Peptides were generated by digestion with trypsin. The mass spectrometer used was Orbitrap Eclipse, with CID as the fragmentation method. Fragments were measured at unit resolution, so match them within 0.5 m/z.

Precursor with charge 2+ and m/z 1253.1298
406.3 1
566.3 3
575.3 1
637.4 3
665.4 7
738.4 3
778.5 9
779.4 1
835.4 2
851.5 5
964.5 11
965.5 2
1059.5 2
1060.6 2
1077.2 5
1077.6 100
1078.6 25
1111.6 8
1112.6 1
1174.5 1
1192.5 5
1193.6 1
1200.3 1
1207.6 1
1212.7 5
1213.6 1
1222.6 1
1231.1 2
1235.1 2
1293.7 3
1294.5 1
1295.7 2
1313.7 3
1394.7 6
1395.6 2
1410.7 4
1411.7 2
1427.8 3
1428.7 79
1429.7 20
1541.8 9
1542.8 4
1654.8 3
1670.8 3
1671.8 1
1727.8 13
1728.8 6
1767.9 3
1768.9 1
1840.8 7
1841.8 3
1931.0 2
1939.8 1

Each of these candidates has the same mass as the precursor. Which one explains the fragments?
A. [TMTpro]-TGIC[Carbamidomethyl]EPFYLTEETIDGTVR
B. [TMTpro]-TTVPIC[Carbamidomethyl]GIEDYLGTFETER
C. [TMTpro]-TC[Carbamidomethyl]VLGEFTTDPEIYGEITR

[TMTpro]-TC[Carbamidomethyl]VLGEFTTDPEIYGEITR, choice C.

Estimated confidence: 99%
Fragment matches:
| m/z | ion |
|---|---|
| 406.3 | b1 |
| 566.3 | b2 |
| 575.3 | y5 |
| 637.4 | a3 |
| 665.4 | b3 |
| 738.4 | y6 |
| 778.5 | b4 |
| 779.4 | b4 iso1 |
| 851.5 | y7 |
| 964.5 | b6 |
| 965.5 | b6 iso1 |
| 1059.5 | y9-18 |
| 1077.6 | y9 |
| 1078.6 | y9 iso1 |
| 1111.6 | b7 |
| 1112.6 | b7 iso1 |
| 1192.5 | y10 |
| 1193.6 | y10 iso1 |
| 1212.7 | b8 |
| 1213.6 | b8 iso1 |
| 1293.7 | y11 |
| 1294.5 | y11 iso1 |
| 1295.7 | b9-18 |
| 1313.7 | b9 |
| 1394.7 | y12 |
| 1395.6 | y12 iso1 |
| 1410.7 | b10-18 |
| 1428.7 | b10 |
| 1429.7 | b10 iso1 |
| 1541.8 | y13 |
| 1542.8 | y13 iso1 |
| 1654.8 | b12 |
| 1670.8 | y14 |
| 1671.8 | y14 iso1 |
| 1727.8 | y15 |
| 1728.8 | y15 iso1 |
| 1767.9 | b13 |
| 1768.9 | b13 iso1 |
| 1840.8 | y16 |
| 1841.8 | y16 iso1 |
| 1931.0 | b14 |